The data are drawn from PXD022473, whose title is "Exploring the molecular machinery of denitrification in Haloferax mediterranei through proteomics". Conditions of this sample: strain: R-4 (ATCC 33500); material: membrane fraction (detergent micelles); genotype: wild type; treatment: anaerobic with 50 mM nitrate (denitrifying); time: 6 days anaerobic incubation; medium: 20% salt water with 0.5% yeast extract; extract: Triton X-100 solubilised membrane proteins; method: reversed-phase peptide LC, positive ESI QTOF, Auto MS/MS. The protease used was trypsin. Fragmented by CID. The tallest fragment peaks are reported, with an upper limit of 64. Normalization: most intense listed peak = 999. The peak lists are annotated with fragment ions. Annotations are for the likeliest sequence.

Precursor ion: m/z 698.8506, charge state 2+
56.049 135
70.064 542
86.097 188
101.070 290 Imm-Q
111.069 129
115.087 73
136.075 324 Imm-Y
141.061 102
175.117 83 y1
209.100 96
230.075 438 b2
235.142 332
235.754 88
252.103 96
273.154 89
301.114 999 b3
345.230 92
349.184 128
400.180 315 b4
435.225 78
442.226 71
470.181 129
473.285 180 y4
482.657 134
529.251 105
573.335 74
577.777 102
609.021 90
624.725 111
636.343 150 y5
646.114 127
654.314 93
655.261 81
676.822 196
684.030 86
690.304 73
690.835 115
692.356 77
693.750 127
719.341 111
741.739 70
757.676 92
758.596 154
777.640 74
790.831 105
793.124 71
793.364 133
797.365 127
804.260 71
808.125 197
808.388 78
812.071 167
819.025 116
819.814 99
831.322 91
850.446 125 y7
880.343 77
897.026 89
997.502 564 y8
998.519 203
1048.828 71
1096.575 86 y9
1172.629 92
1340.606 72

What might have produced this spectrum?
{"DNAVFDVYVQAR": "99%"}

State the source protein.
Dipeptidyl aminopeptidase/acylaminoacyl peptidase (dap2, I3R2R2), residues 126 to 137.